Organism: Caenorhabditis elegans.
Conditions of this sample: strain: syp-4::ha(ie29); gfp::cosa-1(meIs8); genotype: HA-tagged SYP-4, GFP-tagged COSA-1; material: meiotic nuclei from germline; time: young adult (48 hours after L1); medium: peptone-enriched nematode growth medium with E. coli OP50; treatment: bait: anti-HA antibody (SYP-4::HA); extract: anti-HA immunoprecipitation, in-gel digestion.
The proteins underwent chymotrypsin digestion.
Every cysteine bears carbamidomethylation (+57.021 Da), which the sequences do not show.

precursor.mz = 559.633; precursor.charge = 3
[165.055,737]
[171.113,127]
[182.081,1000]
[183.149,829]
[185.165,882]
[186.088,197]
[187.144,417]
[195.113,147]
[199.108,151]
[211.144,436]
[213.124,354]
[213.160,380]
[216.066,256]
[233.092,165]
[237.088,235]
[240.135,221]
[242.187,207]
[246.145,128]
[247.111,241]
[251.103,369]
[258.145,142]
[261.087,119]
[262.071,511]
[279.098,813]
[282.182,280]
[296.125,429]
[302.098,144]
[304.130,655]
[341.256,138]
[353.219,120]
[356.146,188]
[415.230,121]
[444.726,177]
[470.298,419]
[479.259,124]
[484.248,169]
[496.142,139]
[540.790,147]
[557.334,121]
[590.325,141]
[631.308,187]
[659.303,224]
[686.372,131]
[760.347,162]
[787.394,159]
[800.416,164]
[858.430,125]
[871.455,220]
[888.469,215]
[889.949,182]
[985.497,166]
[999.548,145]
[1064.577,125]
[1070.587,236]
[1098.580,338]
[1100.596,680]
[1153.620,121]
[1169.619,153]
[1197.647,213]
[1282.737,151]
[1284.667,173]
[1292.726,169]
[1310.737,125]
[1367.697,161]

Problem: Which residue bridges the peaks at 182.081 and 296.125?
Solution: The spacing comes out at 114.044. That corresponds to asparagine (N), residue mass 114.043.

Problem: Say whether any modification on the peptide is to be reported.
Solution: None.

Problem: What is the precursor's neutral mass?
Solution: It is 1675.877 Da, since (m/z − 1.00728) × 3 gives that value.

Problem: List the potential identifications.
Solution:
- VLKESEGGAKTPIANY	0.99

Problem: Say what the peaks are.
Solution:
* 182.08 = y(1)
* 185.17 = a(2)
* 279.10 = y(2)-NH3
* 1100.60 = b(11)
* 296.13 = y(2)
* 470.30 = b(4)
* 213.16 = b(2)
* 282.18 = internal PIA
* 871.46 = b(9)
* 1197.65 = b(12)
* 186.09 = internal GGA
* 1292.73 = b(13)-H2O
* 800.42 = b(8)
* 1282.74 = a(13)
* 999.55 = b(10)
* 590.33 = b(12)-H2O 2+
* 341.26 = b(3)
* 686.37 = b(6)
* 1310.74 = b(13)
* 557.33 = b(5)

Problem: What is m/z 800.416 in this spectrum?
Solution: The peak at m/z 800.416 belongs to b(8), i.e. the first 8 residues (VLKESEGG), charge 1+.

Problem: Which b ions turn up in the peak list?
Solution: b2, b3, b4, b5, b6, b8, b9, b10, b11, b12 and b13.

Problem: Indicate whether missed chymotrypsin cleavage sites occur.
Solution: missed=1; after L2.

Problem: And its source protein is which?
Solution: Elongation factor Tu, mitochondrial (tufm-1, G5ECM6), residues 357 to 372 (shared; other genes: 1).